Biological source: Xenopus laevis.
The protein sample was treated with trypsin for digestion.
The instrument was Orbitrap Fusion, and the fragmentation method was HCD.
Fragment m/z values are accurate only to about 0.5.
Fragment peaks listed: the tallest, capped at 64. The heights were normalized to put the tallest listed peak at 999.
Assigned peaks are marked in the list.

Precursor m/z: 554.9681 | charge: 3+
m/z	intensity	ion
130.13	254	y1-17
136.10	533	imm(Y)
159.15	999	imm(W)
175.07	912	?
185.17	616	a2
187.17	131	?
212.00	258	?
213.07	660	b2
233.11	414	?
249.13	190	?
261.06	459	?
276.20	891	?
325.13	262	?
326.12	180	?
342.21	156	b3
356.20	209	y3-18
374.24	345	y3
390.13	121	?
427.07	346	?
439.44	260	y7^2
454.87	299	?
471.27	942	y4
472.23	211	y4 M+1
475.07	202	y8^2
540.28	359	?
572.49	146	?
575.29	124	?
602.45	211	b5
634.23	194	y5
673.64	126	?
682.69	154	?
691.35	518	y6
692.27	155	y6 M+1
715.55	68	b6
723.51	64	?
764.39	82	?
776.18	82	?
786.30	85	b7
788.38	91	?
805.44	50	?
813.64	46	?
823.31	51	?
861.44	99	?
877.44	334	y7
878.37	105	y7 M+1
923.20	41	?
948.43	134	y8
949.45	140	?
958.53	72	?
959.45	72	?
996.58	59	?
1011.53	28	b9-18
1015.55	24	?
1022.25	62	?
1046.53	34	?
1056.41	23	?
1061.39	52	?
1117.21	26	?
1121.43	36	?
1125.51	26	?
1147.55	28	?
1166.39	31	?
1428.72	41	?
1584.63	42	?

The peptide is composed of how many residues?
14 residues.

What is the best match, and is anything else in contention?
LVEPYIAWGYPNLK
Est. probability: 0.99

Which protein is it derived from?
Large ribosomal subunit protein uL30 (rpl7.L, Q3B8I3), residues 133 to 146 (other genes whose proteins hold it: 2).

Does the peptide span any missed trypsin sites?
No, none.

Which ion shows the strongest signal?
Assignment for m/z 159.15: imm(W), i.e. the immonium ion of tryptophan.